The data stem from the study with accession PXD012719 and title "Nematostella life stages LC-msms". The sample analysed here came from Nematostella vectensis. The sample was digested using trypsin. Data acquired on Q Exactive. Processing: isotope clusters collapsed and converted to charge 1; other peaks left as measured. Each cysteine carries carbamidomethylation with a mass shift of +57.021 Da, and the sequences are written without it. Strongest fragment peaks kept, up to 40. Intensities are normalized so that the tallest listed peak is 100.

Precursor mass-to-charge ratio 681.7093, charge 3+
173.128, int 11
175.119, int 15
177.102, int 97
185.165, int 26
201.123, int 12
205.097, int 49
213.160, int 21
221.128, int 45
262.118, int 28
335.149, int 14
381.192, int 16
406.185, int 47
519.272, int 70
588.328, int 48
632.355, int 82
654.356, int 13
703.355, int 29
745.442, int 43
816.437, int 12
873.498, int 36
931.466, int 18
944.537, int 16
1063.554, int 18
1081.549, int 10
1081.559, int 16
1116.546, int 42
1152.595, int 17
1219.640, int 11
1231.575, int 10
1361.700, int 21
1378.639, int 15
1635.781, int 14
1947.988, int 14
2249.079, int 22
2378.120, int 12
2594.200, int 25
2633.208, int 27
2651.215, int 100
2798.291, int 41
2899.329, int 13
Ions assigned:
175.119 → y(1)
335.149 → y(2)
406.185 → y(3)
519.272 → y(4)
632.355 → y(5)
745.442 → y(6)
873.498 → y(7)
944.537 → y(8)
1219.640 → y(11)
816.437 → y(15) 2+
213.160 → b(2)
654.356 → b(7)
1081.559 → b(12)-H2O
1152.595 → b(13)-H2O
185.165 → a(2)
Likeliest peptide: LVAGANQVASSTAQLLLACR
Certainty: very likely, 90%
PTMs: only the fixed ones | Formula: C86H151N27O28S | Cleavages seen: 12 of 19 | Protein: Talin (NEMVEDRAFT_v1g159935, A7RL15) | Species: Nematostella vectensis